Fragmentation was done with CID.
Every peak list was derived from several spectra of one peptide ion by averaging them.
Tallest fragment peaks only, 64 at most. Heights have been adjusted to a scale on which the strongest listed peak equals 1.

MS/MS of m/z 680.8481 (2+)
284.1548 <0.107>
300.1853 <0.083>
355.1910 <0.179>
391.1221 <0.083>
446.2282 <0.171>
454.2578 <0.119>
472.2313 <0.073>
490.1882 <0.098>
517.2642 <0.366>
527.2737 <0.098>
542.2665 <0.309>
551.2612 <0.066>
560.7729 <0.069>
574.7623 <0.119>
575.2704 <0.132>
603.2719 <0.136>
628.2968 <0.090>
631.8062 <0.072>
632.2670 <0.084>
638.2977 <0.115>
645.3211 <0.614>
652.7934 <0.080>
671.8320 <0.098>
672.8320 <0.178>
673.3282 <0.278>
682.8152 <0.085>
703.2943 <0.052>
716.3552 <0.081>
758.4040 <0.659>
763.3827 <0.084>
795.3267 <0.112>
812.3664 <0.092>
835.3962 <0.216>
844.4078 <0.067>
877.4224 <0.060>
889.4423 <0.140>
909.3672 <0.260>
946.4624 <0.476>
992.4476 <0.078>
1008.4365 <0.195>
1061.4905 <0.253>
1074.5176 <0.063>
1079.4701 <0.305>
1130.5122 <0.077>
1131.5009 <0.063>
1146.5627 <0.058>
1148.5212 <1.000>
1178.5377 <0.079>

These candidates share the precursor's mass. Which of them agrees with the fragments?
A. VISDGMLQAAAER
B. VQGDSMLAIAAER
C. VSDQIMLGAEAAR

A (VISDGMLQAAAER).

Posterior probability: 0.99
Fragment assignments:
1148.5212: y11
758.4040: y7
645.3211: y6
946.4624: y9
517.2642: y5
1061.4905: y10
446.2282: y4
889.4423: y8
603.2719: b6
575.2704: a6
574.7623: y11++
671.8320: prec-H2O++
628.2968: y6-NH3
300.1853: b3
391.1221: SDGM internal
716.3552: b7
1130.5122: y11-H2O
472.2313: b5
844.4078: b8
1131.5009: y11-NH3